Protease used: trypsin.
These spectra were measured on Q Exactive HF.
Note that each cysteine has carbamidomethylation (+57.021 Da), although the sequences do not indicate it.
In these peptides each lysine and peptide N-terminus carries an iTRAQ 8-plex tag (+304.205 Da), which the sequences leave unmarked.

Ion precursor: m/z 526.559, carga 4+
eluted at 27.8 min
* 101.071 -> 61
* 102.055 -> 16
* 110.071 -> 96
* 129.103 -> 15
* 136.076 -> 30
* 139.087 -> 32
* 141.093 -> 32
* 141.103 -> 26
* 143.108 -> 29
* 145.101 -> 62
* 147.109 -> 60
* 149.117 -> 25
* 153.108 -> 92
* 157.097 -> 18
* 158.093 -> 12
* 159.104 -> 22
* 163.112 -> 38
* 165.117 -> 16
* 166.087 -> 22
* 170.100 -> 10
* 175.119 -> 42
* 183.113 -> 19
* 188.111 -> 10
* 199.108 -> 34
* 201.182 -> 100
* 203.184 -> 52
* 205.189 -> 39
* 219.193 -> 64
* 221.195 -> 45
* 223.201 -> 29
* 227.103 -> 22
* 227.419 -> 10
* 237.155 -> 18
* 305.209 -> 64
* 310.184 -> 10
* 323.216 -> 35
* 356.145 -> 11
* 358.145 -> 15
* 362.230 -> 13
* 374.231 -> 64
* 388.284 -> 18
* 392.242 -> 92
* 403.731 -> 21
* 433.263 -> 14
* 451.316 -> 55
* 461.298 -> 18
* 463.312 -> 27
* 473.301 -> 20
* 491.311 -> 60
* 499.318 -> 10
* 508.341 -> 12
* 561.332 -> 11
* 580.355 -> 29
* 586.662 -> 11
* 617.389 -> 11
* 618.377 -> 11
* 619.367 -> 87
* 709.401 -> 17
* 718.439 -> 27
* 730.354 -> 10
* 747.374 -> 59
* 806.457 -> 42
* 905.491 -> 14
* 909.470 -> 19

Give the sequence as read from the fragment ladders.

The precursor ion (m/z 526.559, charge 4+) has a neutral mass of 2102.207 Da.

y series, read from the C-terminus, beginning at water plus a proton (19.018):
y1 451.316: +432.298 = K(+304.21)
y2 580.355: +129.039 = E
y3 709.401: +129.046 = E
y4 806.457: +97.056 = P
Delta (MH+ - last y): 1296.76 = residues not identified by this step

b ladder from the N-terminus, baseline proton = 1.007:
b1 392.242: +391.235 = S with the terminal +304.21
b2 491.311: +99.069 = V
b3 619.367: +128.056 = Q
b4 718.439: +99.072 = V

From b 718.439, y 806.457 and the neutral mass: 579.33 = a gap that fits K(+304.21) + M(+15.99) (order open)

Together the steps give SVQV<579.33>PEEK, with each open stretch written as its mass.

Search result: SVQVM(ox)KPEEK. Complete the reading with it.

579.33 Da is M(ox)K(itraq8), whose residues add up to 579.336.
Total: 2102.217 Da calculated, 2102.207 Da from the precursor.

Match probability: 99%
Fragment annotation: [(392.242, "b1"), (619.367, "b3"), (101.071, "immonium Q"), (491.311, "b2"), (451.316, "y1"), (806.457, "y4"), (580.355, "y2"), (463.312, "a2"), (718.439, "b4"), (403.731, "y4(2+)"), (473.301, "b2-18"), (709.401, "y3"), (102.055, "immonium E"), (356.145, "PEE internal")]